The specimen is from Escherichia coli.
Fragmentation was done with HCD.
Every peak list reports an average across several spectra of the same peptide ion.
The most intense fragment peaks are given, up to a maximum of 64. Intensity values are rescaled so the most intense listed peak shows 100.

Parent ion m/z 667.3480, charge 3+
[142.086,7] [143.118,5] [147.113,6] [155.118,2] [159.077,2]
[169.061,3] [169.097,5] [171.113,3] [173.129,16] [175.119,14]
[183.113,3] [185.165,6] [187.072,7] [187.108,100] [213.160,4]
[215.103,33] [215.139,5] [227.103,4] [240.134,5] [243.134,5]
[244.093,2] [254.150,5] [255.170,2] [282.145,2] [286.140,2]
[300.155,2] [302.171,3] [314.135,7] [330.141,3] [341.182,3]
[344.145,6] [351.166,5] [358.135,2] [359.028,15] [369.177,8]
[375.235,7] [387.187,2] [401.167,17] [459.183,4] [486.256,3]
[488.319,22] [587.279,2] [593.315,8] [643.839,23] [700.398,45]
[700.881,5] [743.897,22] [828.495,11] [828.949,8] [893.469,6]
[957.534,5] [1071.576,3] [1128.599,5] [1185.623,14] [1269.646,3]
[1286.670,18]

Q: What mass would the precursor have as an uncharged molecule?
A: First m/z − 1.00728, then × 3: 1999.022 Da.

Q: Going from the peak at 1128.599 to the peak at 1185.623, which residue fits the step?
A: With a residue mass of 57.021, glycine (G) matches the gap of 57.024.

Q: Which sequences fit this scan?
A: DVEGISITGGNEKPDISIR
Match probability: 99%

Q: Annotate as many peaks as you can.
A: 143.12 [int. GI-CO] | 159.08 [int. TG] | 169.06 [int. EG-H2O] | 171.11 [int. GI] | 175.12 [y1] | 187.07 [int. EG] | 187.11 [a2] | 215.10 [b2] | 215.14 [int. IT] | 244.09 [int. NE] | 282.15 [int. EGI-H2O] | 286.14 [int. VEG] | 300.16 [int. EGI] | 302.17 [int. SIT] | 330.14 [int. TGGN] | 341.18 [int. KPD] | 344.15 [b3] | 358.14 [int. GGNE] | 375.24 [y3] | 387.19 [int. EGIS] | 401.17 [b4] | 488.32 [y4] | 593.32 [y11++] | 643.84 [y12++] | 700.40 [y6] | 743.90 [y14++] | 828.50 [y7] | 828.95 [y16++] | 893.47 [y17++] | 957.53 [y8] | 1071.58 [y9] | 1128.60 [y10] | 1185.62 [y11] | 1269.65 [y12-NH3] | 1286.67 [y12]

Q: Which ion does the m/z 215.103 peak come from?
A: The ion observed at m/z 215.103 is b2. It represents the first 2 residues (DV), charge 1+.

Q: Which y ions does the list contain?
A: y1, y3, y4, y6, y7, y8, y9, y10, y11, y12, y14, y16 and y17.

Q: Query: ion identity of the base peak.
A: The identity of the m/z 187.108 peak is a2: the first 2 residues (DV), charge 1+, minus CO.

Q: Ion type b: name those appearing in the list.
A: b2, b3 and b4.